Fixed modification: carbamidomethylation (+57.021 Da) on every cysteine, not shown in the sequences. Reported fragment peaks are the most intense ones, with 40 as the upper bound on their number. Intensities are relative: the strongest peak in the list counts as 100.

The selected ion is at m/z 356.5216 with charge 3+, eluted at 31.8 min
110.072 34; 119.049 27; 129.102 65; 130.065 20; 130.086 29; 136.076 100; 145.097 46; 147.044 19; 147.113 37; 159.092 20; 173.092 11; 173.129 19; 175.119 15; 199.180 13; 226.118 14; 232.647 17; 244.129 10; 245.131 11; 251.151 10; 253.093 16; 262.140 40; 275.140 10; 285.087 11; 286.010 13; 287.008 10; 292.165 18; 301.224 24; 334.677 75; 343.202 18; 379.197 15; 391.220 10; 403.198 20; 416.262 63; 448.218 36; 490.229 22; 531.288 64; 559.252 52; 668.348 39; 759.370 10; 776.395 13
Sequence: YKSLQWDK - almost certain
Modifications: none; Elemental formula: C50H74N12O14; Monoisotopic mass: 1066.5447 Da; Mass error: -1.7 ppm; Matched intensity: 42%; Cleavages seen: 5 of 7; Protein: N-acetylgalactosamine kinase (GALK2, Q01415); Location: 257-264; Taxon: Homo sapiens; Residues the ladder does not order: Y1-K2, L4-Q5
Peak assignments: 129.102 [y1-H2O] | 130.086 [y1-NH3] | 136.076 [imm(Y)] | 147.113 [y1] | 159.092 [imm(W)] | 244.129 [y2-H2O] | 262.140 [y2] | 275.140 [b2-NH3] | 292.165 [b2] | 379.197 [b3] | 448.218 [y3] | 559.252 [y4-NH3] | 759.370 [y6-NH3] | 776.395 [y6]

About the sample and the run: Sample from Homo sapiens. The proteins underwent trypsin digestion. The peptide ions were fragmented by HCD.